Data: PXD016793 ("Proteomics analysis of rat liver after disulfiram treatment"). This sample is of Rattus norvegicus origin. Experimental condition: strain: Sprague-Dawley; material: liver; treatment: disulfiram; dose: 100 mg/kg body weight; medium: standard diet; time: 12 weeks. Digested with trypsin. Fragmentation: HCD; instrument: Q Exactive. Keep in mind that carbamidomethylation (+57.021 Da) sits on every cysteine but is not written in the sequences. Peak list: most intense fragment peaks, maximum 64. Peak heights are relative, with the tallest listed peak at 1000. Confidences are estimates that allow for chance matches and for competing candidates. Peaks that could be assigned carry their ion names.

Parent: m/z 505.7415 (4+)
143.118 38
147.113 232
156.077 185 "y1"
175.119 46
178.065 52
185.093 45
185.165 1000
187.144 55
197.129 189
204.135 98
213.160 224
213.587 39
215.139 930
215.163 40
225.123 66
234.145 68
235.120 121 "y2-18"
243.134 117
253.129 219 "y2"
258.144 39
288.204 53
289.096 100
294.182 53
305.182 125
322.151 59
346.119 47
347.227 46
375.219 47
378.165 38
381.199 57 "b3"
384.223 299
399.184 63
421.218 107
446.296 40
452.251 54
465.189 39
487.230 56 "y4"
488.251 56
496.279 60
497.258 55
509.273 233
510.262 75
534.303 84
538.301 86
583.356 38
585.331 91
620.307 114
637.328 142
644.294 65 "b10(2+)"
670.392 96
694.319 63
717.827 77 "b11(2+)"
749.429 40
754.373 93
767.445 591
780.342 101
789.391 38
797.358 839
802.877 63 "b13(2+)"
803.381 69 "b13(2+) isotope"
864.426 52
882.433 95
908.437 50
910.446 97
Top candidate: SRHEEHERPEFVAYPH (90%)
Formula: C89H126N28O27 | From protein: Cytochrome c oxidase subunit 6A1, mitochondrial (Cox6a1, P10818) | Protein positions: 63-78 | Taxon: Rattus norvegicus